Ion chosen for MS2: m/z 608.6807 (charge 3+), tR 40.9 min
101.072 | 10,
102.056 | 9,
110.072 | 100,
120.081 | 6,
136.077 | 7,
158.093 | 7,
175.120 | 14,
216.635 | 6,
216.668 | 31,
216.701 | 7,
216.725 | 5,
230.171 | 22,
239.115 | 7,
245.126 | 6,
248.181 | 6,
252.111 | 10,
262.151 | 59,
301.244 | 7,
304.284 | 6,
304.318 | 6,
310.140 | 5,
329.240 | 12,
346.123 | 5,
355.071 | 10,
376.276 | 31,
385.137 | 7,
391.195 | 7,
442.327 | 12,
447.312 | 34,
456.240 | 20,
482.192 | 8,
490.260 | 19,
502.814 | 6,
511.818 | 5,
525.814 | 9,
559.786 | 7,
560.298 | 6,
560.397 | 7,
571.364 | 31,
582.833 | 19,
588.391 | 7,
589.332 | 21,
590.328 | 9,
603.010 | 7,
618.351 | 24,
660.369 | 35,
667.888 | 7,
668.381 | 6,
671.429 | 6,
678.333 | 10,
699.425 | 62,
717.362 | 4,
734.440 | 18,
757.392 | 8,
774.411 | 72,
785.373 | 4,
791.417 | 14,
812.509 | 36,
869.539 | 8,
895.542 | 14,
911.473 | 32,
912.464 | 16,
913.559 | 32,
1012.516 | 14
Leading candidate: [TMT6plex]-VLEQLTHNAVVESR
Confidence in the match: very strong
Modified residues: a TMT 6/10/11-plex tag on the N-terminus
Theoretical neutral mass: 1823.0104 Da
Precursor mass error: +5.4 ppm
Share of listed intensity explained: 70%
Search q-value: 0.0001
Species: Rattus norvegicus
Peak annotations: immonium Q at 101.072, immonium E at 102.056, immonium H at 110.072, y1-NH3+ at 158.093, y1+ at 175.120, cleaved tag at 230.171, int TH at 239.115, y2-NH3+ at 245.126, int HN at 252.111, y2+ at 262.151, a1+ at 301.244, b1+ at 329.240, y3+ at 391.195, b2+ at 442.327, y8++ at 456.240, y4+ at 490.260, b7++ at 525.814, b3+ at 571.364, b8++ at 582.833, y5+ at 589.332, b9++ at 618.351, y6+ at 660.369, b10++ at 667.888, a4+ at 671.429, b4+ at 699.425, y7-NH3+ at 757.392, y7+ at 774.411, b5+ at 812.509, b6-H2O+ at 895.542, y8+ at 911.473, b6+ at 913.559, y9+ at 1012.516

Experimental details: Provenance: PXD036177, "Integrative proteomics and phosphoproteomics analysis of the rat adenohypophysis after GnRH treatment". The sample derives from Rattus norvegicus. Conditions of this sample: material: adenohypophysis; multiplexed conditions: negative control and GnRH (gonadorelin) treated. Proteolysis: trypsin. Tandem mass spectra were obtained on Q Exactive HF by means of HCD fragmentation.